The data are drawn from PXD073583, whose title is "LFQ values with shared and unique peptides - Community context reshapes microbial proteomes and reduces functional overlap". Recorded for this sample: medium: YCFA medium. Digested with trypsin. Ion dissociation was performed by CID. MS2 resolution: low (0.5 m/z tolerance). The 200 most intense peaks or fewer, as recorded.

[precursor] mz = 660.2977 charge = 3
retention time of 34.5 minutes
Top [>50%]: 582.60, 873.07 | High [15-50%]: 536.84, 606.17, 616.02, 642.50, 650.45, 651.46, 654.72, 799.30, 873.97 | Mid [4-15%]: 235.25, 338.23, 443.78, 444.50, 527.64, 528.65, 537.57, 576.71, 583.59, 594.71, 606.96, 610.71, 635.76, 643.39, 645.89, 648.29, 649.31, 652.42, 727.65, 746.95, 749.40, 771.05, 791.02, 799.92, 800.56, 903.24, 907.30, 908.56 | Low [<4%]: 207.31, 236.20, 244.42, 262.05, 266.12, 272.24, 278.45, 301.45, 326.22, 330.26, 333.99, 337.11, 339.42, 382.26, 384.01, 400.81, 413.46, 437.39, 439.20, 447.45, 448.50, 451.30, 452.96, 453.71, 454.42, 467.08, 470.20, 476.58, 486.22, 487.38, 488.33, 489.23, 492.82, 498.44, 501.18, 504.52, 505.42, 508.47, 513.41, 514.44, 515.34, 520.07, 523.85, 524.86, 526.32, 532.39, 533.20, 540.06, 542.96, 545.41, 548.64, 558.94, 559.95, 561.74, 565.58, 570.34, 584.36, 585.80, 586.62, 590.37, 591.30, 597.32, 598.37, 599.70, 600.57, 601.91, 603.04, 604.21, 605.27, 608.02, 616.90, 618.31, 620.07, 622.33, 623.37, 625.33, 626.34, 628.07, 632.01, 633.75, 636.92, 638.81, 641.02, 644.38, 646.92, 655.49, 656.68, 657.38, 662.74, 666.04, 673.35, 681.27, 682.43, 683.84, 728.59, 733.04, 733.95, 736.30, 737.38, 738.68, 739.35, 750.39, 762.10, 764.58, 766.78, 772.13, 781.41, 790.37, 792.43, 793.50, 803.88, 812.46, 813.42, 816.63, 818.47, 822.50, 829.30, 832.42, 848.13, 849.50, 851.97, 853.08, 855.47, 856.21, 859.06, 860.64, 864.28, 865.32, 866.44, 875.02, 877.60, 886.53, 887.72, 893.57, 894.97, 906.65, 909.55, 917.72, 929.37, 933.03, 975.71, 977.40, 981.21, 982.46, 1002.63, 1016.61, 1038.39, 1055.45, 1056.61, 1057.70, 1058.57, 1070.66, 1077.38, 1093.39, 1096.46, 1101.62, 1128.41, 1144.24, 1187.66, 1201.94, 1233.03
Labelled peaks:
235.25	b2+
443.78	y7++
487.38	y4+
501.18	y8++
536.84	y9++
582.60	y15+++
606.17	y16+++
616.02	b11++
650.45	y5+
654.72	prec-H2O+++
727.65	y12++
746.95	b13++
749.40	y6+
750.39	y6+ M+1
771.05	y13++
799.30	y14++
873.07	y15++
907.30	b8+
908.56	y16++
1093.39	b10+
Call: YAFGSHEDADHVYNTPR
Estimated probability: 0.99
Modified residues: none | Precursor mass error: +5.4 ppm | Matched intensity: 45% | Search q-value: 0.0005 | Protein: Dipeptidase (SAMN02745229_02002, A0A1M5Z768) | Residues: 237-253 | Species: Butyrivibrio fibrisolvens | Observed mass: 1977.871 Da | Order not shown by the fragments: H6-D8, N14-R17